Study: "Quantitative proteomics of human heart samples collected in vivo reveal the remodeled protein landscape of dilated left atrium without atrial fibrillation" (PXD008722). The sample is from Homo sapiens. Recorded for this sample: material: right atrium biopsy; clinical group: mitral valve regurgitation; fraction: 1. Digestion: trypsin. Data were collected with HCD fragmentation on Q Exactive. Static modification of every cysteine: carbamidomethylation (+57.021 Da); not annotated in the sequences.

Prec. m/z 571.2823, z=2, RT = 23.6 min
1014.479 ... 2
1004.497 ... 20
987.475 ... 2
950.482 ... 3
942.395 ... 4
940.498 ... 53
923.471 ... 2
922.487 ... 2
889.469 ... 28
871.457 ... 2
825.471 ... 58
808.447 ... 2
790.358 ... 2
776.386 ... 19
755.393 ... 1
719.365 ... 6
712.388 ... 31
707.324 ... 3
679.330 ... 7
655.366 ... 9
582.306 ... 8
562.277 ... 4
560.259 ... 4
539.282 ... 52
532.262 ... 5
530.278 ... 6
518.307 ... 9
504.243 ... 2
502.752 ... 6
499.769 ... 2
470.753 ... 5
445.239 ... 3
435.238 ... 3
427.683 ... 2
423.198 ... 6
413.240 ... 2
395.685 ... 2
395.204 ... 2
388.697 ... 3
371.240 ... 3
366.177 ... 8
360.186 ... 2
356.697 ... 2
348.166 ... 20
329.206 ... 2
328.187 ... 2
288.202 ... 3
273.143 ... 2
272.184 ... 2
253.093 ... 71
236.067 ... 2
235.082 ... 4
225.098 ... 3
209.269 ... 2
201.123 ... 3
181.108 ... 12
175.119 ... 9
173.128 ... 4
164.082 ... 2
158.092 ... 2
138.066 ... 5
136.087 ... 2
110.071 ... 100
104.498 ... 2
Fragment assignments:
110.07  imm(H)
253.09  b2
825.47  y7-CH4SO
940.50  y8-CH4SO
539.28  parent-CH4SO^2
712.39  y6-CH4SO
889.47  y7
348.17  b3-H2O
1004.50  y8
776.39  y6
518.31  y4-CH4SO
175.12  y1
655.37  y5-CH4SO
582.31  y4
366.18  b3
679.33  a6
423.20  b4
502.75  y8^2
719.37  y5
532.26  a5
470.75  y8-CH4SO^2
235.08  b2-H2O
562.28  parent-H2O^2
560.26  b5
707.32  b6
388.70  y6^2
225.10  a2
288.20  y2
371.24  y3-CH4SO
445.24  y7^2
435.24  y3
427.68  b7^2
360.19  y5^2
790.36  b7-CH4SO
395.20  a4
987.48  y8-NH3
413.24  y7-CH4SO^2
356.70  y6-CH4SO^2
328.19  y5-CH4SO^2
158.09  y1-NH3
Peptide matches:
1. HDLGHFM(ox)LR: secure, 99%
PTMs: oxidation on M7; Chemical formula: C50H76N16O13S; Monoisotopic mass: 1140.5498 Da; Mass error: +0.2 ppm; Bond coverage: 8 of 8; Species: Homo sapiens; Precursor neutral mass: 1140.550 Da; Residues whose order the peaks leave open: none